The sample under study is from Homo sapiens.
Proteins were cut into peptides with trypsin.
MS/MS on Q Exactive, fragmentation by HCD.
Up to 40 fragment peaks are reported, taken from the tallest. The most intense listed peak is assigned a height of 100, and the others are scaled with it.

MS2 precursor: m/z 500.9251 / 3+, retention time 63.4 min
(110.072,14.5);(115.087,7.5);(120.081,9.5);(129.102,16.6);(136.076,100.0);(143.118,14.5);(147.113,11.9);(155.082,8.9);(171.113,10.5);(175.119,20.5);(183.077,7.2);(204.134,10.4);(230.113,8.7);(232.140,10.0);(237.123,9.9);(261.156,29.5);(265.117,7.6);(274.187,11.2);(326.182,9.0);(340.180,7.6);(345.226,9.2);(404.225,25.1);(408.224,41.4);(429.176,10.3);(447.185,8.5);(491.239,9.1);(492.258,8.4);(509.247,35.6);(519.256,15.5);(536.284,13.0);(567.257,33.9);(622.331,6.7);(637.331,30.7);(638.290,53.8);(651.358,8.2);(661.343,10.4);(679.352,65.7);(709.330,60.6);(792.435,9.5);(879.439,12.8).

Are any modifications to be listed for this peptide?
Reportable modification: yes; dioxidation on M12.

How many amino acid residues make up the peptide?
The peptide is 16 residues long.

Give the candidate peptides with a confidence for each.
HGGSLGLGLAAM(diox)GTAR
Confidence in the match: very likely, 90%

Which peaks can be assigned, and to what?
H immonium = 110.072; internal-LG-CO = 143.118; internal-LG = 171.113; y1 = 175.119; internal-GTA = 230.113; b8++ = 340.180; y4 = 404.225; b6-H2O = 491.239; b6 = 509.247; y5 = 567.257; b7 = 622.331; y6 = 638.290; a8 = 651.358; b8-H2O = 661.343; b8 = 679.352; y7 = 709.330; b9 = 792.435; y9 = 879.439

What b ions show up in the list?
b6, b7, b8 and b9.

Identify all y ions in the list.
y1, y4, y5, y6, y7 and y9.

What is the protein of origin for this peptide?
26S proteasome non-ATPase regulatory subunit 1 (PSMD1, Q99460), residues 475 to 490.

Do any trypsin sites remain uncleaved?
Missed sites: 0.